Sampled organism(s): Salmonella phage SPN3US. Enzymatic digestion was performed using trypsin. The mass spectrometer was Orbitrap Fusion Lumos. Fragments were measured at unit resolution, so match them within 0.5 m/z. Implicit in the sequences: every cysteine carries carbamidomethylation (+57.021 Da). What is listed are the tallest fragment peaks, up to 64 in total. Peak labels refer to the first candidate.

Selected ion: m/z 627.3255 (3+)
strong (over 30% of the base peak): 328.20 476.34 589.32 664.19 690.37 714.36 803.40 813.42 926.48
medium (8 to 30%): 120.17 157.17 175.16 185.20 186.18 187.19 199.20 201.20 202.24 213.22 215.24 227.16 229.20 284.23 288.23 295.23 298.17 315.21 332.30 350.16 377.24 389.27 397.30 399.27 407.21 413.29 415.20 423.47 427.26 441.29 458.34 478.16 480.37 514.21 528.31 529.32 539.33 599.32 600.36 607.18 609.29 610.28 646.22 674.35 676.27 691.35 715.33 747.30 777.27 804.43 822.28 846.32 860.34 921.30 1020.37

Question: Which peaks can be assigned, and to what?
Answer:
175.16 → y(1) +R
288.23 → y(2) +L
389.27 → y(3) +T
476.34 → y(4) +S
589.32 → y(5) +L
690.37 → y(6) +T
803.40 → y(7) +I
609.29 → y(11)^2
350.16 → b(2) +(+42.01)-FC
407.21 → b(3) +G
478.16 → b(4) +A
607.18 → b(5) +E
664.19 → b(6) +G
777.27 → b(7) +L
539.33 → b(10)^2 +SNV
646.22 → b(6)-18 or b(12)^2
846.32 → b(8)-18 or y(16)^2
120.17 → imm. F
691.35 → y(6) iso1
804.43 → y(7) iso1

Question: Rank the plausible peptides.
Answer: (+42.01)-FCGAEGLSNVITLSTLR, 0.90

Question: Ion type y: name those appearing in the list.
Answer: y1, y2, y3, y4, y5, y6, y7 and y11.

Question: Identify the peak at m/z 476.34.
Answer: m/z 476.34 is y(4): the last 4 residues (STLR), charge 1+.

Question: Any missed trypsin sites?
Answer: No.

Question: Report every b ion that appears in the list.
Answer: b2, b3, b4, b5, b6, b7 and b10.